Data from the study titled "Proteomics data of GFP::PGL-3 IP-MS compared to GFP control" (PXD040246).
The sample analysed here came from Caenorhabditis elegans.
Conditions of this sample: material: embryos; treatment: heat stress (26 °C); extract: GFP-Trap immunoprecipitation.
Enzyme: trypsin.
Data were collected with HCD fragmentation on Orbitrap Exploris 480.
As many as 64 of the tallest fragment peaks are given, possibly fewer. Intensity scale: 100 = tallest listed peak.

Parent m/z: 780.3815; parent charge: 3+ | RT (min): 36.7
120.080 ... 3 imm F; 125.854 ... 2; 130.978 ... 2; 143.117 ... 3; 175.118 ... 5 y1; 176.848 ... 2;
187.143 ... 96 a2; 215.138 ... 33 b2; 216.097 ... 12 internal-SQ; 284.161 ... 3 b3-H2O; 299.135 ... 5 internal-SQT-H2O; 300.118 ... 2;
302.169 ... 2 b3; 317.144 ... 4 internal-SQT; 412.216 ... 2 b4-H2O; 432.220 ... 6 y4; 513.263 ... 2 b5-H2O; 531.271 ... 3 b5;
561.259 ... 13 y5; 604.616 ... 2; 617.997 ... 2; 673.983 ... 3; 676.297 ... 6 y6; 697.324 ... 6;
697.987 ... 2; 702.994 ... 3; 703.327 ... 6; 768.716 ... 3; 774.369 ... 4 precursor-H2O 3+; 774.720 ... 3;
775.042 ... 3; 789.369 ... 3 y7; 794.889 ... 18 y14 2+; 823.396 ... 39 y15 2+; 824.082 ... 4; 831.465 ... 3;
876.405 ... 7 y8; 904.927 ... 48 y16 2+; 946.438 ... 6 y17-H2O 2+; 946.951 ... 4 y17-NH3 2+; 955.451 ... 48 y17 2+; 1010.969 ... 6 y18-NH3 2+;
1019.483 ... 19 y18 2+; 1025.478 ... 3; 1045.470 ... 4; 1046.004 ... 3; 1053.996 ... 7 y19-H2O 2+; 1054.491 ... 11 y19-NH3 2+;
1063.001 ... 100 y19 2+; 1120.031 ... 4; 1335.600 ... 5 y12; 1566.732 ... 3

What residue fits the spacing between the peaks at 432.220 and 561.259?
Subtraction gives 129.039, which matches the residue mass of glutamate (E) (129.043).

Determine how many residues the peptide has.
It contains 21 residues.

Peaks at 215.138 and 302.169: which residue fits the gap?
The gap is 87.031, which matches serine (S), residue mass 87.032.

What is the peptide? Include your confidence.
TLSQTYGPRPQSFSLDEAGER
P(correct): 99%

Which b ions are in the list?
b2, b3 and b5.

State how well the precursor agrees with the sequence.
+1.6 ppm, based on a calculated m/z of 780.3803.

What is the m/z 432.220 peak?
The ion observed at m/z 432.220 is y4. It represents the last 4 residues (AGER), charge 1+.